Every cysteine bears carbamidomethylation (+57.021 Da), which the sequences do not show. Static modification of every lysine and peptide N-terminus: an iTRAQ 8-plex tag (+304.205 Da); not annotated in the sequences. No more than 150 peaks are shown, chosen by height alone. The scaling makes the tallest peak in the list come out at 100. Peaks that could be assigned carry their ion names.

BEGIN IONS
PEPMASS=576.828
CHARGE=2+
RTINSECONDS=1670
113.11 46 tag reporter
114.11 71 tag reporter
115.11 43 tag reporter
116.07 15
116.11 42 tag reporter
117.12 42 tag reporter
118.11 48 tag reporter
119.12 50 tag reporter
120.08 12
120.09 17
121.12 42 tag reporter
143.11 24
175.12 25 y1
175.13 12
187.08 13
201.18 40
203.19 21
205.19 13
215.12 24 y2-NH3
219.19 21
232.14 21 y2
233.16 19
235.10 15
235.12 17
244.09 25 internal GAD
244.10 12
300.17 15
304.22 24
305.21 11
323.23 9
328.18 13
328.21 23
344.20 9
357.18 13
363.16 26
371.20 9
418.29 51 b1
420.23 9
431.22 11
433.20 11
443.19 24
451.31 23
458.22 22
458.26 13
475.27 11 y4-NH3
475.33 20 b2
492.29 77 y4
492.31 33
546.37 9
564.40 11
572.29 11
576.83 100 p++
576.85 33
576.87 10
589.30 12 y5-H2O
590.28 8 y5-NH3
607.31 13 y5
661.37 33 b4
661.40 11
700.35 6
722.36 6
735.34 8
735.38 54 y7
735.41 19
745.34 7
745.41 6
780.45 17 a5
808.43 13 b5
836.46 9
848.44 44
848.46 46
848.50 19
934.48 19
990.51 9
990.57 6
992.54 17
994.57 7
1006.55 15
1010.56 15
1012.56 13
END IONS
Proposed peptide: IGADFLGR [99%]
Formula: C45[13C]7H85N14[15N]O14
Theoretical neutral mass: 1151.6606 Da
Matched intensity: 50%
Bond coverage: 7 of 7
Organism: Rattus norvegicus

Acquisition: The sample is from Rattus norvegicus. Sample conditions: strain: Sprague-Dawley; material: whole brain tissue; time: 24 h after surgery; mixed groups: cecal ligation and puncture sepsis and sham surgery. Protease for the digest: trypsin. The mass spectrometer used for acquisition was TripleTOF 5600.